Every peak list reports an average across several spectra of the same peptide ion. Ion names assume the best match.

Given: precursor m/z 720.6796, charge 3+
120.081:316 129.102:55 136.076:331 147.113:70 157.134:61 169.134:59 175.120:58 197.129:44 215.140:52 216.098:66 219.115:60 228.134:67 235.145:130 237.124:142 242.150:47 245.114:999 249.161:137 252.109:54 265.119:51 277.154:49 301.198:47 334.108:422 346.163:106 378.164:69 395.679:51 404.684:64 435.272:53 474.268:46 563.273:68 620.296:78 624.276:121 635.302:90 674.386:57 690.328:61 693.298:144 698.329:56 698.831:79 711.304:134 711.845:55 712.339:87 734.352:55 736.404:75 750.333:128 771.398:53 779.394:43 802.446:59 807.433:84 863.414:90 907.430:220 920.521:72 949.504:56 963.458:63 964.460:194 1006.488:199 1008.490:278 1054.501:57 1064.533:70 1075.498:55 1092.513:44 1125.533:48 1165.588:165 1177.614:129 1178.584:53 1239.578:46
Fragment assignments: 245.114 [y2 +PE], 346.163 [y3 +T], 252.109 [b2 +NH], 624.276 [b6], 711.304 [b7 +S], 404.684 [b8++ +P], 907.430 [b9 +V], 1054.501 [b10 +F], 1125.533 [b11 +A], 563.273 [b11++], 1239.578 [b13 +GG], 620.296 [b13++], 734.352 [b15++ +VE], 693.298 [b7-H2O], 395.679 [b8-H2O++], 169.134 [internal-PV-CO], 197.129 [internal-PV], 215.140 [internal-IT], 219.115 [internal-FA], 120.081 [imm(F)], 136.076 [imm(Y)]
Suggested sequence: NHDTGVSPVFAGGVEYAITPE
Chance of being right: 0.99
Modifications: none
Elemental formula: C96H142N24O33
Matched intensity: 44%
Bond coverage: 11 of 20
Protein: Outer membrane protein A (ompA, P0A910)
Position in protein: 135-155
Species: Escherichia coli
Order taken from the database: N1-H2, D3-V6, V14-E15, Y16-I18, P20-E21

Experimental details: Sampled organism(s): Escherichia coli. Fragmented using HCD.